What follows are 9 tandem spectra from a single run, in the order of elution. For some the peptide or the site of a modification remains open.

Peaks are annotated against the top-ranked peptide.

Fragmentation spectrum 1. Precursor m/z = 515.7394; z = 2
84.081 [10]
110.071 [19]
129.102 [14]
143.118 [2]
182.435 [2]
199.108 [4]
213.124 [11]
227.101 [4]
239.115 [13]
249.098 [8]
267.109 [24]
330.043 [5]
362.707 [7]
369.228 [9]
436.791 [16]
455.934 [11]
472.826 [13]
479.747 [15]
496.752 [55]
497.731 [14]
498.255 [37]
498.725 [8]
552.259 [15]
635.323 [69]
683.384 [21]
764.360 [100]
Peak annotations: y2 213.124, y3 369.228, y5 635.323, y6 764.360, b2 267.109, b2-H2O 249.098, a2 239.115, H immonium 110.071
Best match: HEEHERPP - good, 95%
Molecular formula: C43H63N15O15; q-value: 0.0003; From protein: Cytochrome c oxidase subunit 6A1, mitochondrial (Cox6a1, P43024); Residues: 65-72; Organism: Mus musculus

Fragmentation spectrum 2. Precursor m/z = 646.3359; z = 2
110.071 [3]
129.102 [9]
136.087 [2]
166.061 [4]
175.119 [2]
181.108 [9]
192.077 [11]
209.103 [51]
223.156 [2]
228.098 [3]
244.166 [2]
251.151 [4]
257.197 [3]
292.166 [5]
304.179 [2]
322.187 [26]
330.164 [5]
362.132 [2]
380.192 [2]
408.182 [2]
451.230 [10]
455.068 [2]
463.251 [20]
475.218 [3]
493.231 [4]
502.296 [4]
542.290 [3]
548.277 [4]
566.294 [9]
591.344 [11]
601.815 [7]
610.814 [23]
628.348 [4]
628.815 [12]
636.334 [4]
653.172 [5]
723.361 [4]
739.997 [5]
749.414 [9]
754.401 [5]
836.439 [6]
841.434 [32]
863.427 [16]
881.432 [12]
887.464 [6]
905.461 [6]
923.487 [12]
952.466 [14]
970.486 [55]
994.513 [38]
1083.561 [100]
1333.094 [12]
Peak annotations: none
Best match: unidentified

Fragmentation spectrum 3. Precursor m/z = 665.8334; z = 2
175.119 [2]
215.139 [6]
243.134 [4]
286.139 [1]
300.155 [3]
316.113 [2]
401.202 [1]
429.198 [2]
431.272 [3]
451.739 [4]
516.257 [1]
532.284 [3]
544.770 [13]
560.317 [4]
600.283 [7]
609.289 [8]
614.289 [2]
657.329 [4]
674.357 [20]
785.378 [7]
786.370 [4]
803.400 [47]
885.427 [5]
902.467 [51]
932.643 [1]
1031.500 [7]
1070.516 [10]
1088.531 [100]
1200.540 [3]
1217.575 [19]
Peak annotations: y1 175.119, y3 431.272, y4 560.317, y5 674.357, y6 803.400, y7 902.467, y7²⁺ 451.739, y8²⁺ 516.257, y9 1088.531, y9²⁺ 544.770, y10 1217.575, y10²⁺ 609.289, b2 243.134, b3 300.155, b4 429.198, y6-NH3 786.370, y9-H2O 1070.516, y10-NH3 1200.540, y10-H2O²⁺ 600.283, a2 215.139, a4 401.202, int. GEV 286.139, int. EGE 316.113
Best match: LEGEVENEQKR - firm, 99%
Molecular formula: C54H91N17O22; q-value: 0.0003

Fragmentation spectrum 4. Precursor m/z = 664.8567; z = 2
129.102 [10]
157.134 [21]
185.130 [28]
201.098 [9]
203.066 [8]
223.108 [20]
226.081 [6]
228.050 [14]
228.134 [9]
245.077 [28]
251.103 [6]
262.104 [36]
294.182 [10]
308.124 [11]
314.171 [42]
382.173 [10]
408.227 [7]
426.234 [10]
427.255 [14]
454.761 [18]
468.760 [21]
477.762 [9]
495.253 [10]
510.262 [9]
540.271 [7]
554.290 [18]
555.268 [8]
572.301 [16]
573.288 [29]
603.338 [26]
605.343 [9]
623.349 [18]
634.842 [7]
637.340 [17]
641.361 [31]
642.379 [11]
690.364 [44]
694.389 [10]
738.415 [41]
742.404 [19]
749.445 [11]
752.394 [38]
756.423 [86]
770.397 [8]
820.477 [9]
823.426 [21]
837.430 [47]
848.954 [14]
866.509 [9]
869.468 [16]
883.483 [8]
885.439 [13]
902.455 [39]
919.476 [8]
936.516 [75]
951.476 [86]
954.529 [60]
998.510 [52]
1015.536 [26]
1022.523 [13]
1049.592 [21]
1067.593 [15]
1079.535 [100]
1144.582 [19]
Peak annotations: y2 262.104, y5 573.288, y8 902.455, y9 1015.536, y10 1144.582, b2 185.130, b3 314.171, b4 427.255, b6 642.379, b7 756.423, b9 954.529, b9²⁺ 477.762, b10 1067.593, y2-NH3 245.077, y5-H2O 555.268, y8-NH3 885.439, y9-NH3 998.510, b7-H2O 738.415, b9-H2O 936.516, b9-H2O²⁺ 468.760, b10-H2O 1049.592, a2 157.134, int. LN 228.134, int. NPTL 426.234
Best match: LAELKSNPTLNE - firm, 99%
Molecular formula: C57H97N15O21; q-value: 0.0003; From protein: Apolipoprotein A-I (Apoa1, Q00623); Residues: 201-212; Organism: Mus musculus

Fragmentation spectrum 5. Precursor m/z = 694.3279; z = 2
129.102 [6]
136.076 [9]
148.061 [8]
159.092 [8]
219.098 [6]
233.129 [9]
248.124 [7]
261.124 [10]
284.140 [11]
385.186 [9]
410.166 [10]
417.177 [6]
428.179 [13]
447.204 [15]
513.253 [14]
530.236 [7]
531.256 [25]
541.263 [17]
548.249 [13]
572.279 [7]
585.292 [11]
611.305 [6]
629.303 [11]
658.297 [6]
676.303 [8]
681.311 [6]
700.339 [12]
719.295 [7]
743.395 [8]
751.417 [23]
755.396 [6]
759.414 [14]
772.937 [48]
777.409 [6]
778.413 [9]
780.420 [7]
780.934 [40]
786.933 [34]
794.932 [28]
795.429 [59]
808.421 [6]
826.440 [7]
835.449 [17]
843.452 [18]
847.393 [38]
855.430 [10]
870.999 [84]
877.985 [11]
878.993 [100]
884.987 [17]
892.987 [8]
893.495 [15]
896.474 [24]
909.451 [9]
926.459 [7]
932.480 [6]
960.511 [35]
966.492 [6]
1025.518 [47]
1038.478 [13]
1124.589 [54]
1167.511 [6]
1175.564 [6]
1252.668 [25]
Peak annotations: y1 148.061, y2 219.098, y7 719.295, y8 847.393, y11 1175.564, b4 428.179, b5 541.263, b7 855.430, b4-H2O 410.166, W immonium 159.092
Best match: DPTNIKWGEAGAE - good, 85%
Molecular formula: C60H90N16O22; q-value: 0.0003

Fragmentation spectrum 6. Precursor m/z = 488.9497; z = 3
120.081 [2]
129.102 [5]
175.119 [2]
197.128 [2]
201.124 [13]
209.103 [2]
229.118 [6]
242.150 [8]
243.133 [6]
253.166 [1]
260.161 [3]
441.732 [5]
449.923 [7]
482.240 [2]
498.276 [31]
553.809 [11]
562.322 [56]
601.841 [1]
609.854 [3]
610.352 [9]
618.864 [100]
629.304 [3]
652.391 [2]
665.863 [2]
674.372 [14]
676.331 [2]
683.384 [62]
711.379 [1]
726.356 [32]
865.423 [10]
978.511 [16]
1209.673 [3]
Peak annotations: y1 175.119, y4 482.240, y5 629.304, y6 726.356, y7²⁺ 441.732, y8²⁺ 498.276, y9²⁺ 562.322, y10²⁺ 618.864, y11²⁺ 683.384, b2 229.118, y7-NH3 865.423, y8-NH3 978.511, y9-NH3²⁺ 553.809, y10-H2O²⁺ 609.854, y10-NH3²⁺ 610.352, a2 201.124, int. EL 243.133, F immonium 120.081
Best match: VELKIRPFGYSR - firm, 99%
Molecular formula: C68H109N19O17; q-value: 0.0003; From protein: Tenascin-N (Tnn, Q80Z71); Residues: 1532-1543; Organism: Mus musculus

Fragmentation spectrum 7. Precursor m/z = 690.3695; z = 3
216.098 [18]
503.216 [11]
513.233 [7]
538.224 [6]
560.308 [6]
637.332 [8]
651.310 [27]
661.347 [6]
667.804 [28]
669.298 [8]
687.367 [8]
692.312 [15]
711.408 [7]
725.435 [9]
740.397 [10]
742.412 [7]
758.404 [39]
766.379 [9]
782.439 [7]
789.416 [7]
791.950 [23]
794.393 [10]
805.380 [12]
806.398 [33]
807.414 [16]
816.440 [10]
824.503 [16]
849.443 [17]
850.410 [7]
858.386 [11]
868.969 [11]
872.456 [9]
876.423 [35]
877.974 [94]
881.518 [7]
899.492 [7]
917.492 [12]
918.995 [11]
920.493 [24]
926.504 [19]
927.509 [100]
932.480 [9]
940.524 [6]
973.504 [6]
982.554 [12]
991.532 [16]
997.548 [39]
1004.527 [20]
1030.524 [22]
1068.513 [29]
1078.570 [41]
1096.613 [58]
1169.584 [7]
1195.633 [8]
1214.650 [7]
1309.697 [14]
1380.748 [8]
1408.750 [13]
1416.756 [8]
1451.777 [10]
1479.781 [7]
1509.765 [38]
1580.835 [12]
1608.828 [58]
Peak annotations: y5 560.308, y6 661.347, y7 758.404, y8 872.456, y9 973.504, y10 1030.524, y12 1214.650, y14²⁺ 742.412, y15²⁺ 791.950, y17²⁺ 877.974, y18²⁺ 927.509, y19²⁺ 991.532, b2 216.098, b9 926.504, b11 1096.613, b14 1408.750, y7-H2O 740.397, y17-H2O²⁺ 868.969, y18-NH3²⁺ 918.995, int. PTNAE 513.233
Best match: SQVGDVLRALGTNPTNAEVK - firm, 99%
Molecular formula: C87H149N27O31; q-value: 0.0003; From protein: Myosin light chain 1/3, skeletal muscle isoform (Myl1, P05977); Residues: 67-86; Organism: Mus musculus

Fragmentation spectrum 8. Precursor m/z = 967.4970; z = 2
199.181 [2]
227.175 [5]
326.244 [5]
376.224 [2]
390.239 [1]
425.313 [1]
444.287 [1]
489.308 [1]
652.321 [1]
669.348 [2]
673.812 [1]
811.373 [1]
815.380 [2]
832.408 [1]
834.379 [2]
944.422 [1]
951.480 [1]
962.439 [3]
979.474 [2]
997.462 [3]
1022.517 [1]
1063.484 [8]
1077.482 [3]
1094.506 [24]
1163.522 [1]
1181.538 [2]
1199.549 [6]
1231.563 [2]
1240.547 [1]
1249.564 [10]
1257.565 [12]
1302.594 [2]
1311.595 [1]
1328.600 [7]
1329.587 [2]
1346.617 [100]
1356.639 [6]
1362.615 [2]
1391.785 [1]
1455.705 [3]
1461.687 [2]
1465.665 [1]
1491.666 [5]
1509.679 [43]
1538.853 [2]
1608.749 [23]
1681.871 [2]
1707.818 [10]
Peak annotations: y6 834.379, y7 962.439, y8 1063.484, y9 1249.564, y10 1346.617, y10²⁺ 673.812, y11 1509.679, y12 1608.749, y13 1707.818, b2 227.175, b3 326.244, b4 425.313, b13 1681.871, y7-H2O 944.422, y9-H2O 1231.563, y10-H2O 1328.600, y10-NH3 1329.587, y11-H2O 1491.666, a2 199.181, int. PWTQR 669.348, int. PWTQRY 832.408
Best match: LLVVYPWTQRYFDSF - firm, 99%
Molecular formula: C96H132N20O23; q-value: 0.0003

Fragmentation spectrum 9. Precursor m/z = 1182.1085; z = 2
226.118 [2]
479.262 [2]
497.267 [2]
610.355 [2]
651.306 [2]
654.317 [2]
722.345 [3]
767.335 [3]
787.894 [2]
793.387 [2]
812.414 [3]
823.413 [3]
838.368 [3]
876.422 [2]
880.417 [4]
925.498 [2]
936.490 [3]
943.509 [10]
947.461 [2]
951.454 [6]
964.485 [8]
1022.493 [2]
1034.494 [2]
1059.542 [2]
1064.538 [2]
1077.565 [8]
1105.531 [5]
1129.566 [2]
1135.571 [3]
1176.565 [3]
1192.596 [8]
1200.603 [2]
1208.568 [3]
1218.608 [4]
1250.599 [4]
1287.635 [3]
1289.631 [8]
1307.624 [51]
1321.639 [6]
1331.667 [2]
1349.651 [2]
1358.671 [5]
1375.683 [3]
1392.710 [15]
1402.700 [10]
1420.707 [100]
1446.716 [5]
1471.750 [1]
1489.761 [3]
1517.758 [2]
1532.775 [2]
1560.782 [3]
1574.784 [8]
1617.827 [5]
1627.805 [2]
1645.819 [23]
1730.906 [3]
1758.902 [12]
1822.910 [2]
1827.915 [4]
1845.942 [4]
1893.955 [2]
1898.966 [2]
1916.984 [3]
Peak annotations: y10 943.509, y19 1822.910, y20 1893.955, b11 964.485, b12 1077.565, b13 1192.596, b14 1307.624, b14²⁺ 654.317, b15 1420.707, b16 1517.758, b17 1574.784, b17²⁺ 787.894, b18 1645.819, b18²⁺ 823.413, b19 1758.902, b20 1845.942, b21 1916.984, y10-H2O 925.498, b15-H2O 1402.700, b18-H2O 1627.805, b20-H2O 1827.915, b21-H2O 1898.966, a11 936.490, a15 1392.710, a16 1489.761, a18 1617.827, a19 1730.906, int. PGA 226.118
Best match: VADALASAAGHLDDLPGALSALSDL - firm, 99%
Molecular formula: C102H167N27O37; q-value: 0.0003; From protein: Hemoglobin subunit alpha (Hba, P01942); Residues: 63-87; Organism: Mus musculus

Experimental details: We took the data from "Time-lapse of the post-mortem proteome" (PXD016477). Source species: Mus musculus. The sample: strain: CBB6F1; material: mandible (dentary); genotype: wild type; treatment: post-mortem at 21 °C; time: 24 h post-mortem. Digestion protease: trypsin. Run on Q Exactive.